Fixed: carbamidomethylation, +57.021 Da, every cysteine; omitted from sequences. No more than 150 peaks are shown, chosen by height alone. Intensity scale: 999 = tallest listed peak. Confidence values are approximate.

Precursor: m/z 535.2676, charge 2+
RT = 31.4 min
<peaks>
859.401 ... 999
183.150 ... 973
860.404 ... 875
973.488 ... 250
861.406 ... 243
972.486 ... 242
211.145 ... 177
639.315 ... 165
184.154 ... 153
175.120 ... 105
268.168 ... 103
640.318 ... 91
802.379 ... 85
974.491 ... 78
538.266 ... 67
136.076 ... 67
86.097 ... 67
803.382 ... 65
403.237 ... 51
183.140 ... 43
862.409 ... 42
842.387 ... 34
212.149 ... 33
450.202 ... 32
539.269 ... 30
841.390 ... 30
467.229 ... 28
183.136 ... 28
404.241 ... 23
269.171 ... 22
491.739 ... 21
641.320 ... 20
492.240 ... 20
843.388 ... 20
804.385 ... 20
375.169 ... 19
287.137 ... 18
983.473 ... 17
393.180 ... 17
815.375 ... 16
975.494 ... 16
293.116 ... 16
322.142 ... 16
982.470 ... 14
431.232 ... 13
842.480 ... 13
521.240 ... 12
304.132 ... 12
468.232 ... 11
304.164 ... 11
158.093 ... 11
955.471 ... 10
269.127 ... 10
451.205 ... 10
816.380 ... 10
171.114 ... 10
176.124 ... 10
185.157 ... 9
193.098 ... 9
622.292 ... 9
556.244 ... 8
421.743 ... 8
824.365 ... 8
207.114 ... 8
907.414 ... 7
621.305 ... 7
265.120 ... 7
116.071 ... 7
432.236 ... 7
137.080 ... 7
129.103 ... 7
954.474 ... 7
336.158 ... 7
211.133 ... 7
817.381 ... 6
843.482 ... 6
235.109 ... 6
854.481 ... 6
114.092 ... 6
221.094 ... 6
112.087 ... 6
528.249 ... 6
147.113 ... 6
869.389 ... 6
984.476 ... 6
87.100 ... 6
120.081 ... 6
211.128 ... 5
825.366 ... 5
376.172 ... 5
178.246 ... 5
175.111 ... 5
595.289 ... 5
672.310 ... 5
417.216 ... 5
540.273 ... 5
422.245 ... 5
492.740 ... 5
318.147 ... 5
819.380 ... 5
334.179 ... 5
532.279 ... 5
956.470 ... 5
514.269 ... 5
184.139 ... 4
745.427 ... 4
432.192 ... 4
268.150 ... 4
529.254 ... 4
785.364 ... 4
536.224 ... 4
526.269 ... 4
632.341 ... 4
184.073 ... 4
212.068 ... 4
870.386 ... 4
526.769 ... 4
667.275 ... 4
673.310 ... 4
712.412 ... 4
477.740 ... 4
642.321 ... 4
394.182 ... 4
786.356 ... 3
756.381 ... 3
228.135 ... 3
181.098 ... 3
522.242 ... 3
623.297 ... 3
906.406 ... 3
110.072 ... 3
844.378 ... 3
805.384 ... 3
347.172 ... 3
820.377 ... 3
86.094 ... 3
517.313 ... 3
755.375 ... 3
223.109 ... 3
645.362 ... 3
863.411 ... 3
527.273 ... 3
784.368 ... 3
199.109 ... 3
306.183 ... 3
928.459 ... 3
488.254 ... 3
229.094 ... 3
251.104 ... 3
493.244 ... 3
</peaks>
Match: PIGYTAYER
Match confidence: 0.99
Backbone bonds with an ion: 8 of 8
Peak assignments: 86.10 L/I immonium, 87.10 L/I immonium iso1, 112.09 R-NH3 immonium, 136.08 Y immonium, 137.08 Y immonium iso1, 158.09 y1-NH3, 171.11 int(IG), 175.12 y1, 176.12 y1 iso1, 183.15 a2, 184.15 a2 iso1, 185.16 a2 iso2, 193.10 int(GY-CO), 207.11 int(AY-CO), 211.15 b2, 212.15 b2 iso1, 221.09 int(GY), 235.11 int(AY), 265.12 int(YT), 268.17 b3, 269.17 b3 iso1, 287.14 y2-NH3, 293.12 int(YE), 304.13 int(GYT-H2O), 304.16 y2, 318.15 int(YTA-H2O), 322.14 int(GYT), 334.18 int(IGY), 336.16 int(YTA), 393.18 y6-NH3²⁺, 403.24 a4, 404.24 a4 iso1, 431.23 b4, 432.24 b4 iso1, 450.20 y3-NH3, 451.21 y3-NH3 iso1, 467.23 y3, 468.23 y3 iso1, 477.74 y8-H2O²⁺, 514.27 b5-H2O, 521.24 y4-NH3, 522.24 y4-NH3 iso1, 526.27 prec-H2O²⁺, 526.77 prec-H2O²⁺ iso1, 527.27 prec-H2O²⁺ iso2, 532.28 b5, 538.27 y4, 539.27 y4 iso1, 540.27 y4 iso2, 621.31 y5-H2O, 622.29 y5-NH3, 623.30 y5-NH3 iso1, 639.32 y5, 640.32 y5 iso1, 641.32 y5 iso2, 642.32 y5 iso3, 784.37 y6-H2O, 802.38 y6, 803.38 y6 iso1, 804.39 y6 iso2, 805.38 y6 iso3, 841.39 y7-H2O, 859.40 y7, 860.40 y7 iso1, 861.41 y7 iso2, 862.41 y7 iso3, 954.47 y8-H2O, 972.49 y8, 973.49 y8 iso1, 974.49 y8 iso2, 975.49 y8 iso3

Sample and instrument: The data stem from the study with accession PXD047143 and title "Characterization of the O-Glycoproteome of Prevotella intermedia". Sample: Prevotella intermedia ATCC 25611 = DSM 20706. Conditions of this sample: strain: ATCC 25611. Digestion was done with trypsin. Measured on Orbitrap Fusion Lumos.